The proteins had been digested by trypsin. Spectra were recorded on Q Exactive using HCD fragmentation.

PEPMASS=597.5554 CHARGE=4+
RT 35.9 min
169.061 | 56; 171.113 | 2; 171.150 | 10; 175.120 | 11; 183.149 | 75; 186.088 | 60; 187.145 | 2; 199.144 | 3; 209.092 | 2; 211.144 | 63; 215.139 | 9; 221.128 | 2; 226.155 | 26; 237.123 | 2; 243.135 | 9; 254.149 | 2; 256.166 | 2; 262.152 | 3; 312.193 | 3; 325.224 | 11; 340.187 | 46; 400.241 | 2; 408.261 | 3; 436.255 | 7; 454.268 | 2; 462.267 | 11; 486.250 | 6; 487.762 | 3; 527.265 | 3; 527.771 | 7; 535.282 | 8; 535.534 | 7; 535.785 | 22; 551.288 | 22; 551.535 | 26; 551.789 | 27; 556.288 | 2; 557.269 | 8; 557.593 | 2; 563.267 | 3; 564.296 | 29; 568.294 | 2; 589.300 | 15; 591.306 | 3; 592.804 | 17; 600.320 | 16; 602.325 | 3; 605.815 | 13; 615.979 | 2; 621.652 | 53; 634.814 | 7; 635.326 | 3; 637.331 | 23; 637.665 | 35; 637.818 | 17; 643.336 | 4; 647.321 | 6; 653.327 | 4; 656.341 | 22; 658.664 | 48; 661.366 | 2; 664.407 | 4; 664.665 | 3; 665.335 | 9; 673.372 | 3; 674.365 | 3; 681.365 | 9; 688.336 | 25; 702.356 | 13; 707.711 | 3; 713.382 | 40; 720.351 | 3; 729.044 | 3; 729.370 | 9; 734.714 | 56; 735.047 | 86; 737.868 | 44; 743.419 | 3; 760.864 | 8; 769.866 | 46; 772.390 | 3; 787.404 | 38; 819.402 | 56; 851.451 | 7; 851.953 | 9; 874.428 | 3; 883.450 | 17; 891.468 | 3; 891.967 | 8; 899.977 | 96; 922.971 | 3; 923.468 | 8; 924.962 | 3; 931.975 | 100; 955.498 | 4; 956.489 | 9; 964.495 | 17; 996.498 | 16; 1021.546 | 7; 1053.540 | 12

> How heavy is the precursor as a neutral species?
Computed: 2386.192 Da. Method: (m/z − 1.00728) × 4.

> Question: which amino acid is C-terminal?
R, arginine.

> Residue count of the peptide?
21 residues long.

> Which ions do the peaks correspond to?
y1 +R 175.120 | y2 +S 262.152 | y4 +LS 462.267 | y5 +E 591.306 | y6 +E 720.351 | y9++ +PPR 535.785 | y10++ +G 564.296 | y11++ +M[+15.9949] 637.818 | y12++ +T 688.336 | y13++ +Y 769.866 | y14++ +V 819.402 | y15++ +K 883.450 | y15+++ 589.300 | y16++ +P 931.975 | y16+++ 621.652 | y17++ +E 996.498 | y17+++ 664.665 | y18+++ +L 702.356 | y19+++ +P 734.714 | y19++++ 551.288 | b2 +GQ 186.088 | y8-H2O 955.498 | y8-NH3 956.489 | y9-NH3 1053.540 | y9-NH3++ 527.265 | y11-CH4SO++ 605.815 | y12-CH4SO++ 656.341 | y13-CH4SO++ 737.868 | y13-H2O++ 760.864 | y14-CH4SO++ 787.404 | y15-CH4SO++ 851.451 | y16-CH4SO++ 899.977 | y16-H2O++ 922.971 | y16-NH3++ 923.468 | y17-CH4SO++ 964.495 | b2-NH3 169.061 | internal PKV 325.224 | internal PLE 340.187 | internal EPKV 454.268 | internal PLEPKV 664.407 | y19++++ 13C 551.535 | y19++++ 13C2 551.789 | y19+++ 13C 735.047 | y15-CH4SO++ 13C 851.953

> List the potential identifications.
GQPLEPKVYTM[+15.9949]GPPREELSSR (near certain, 99%)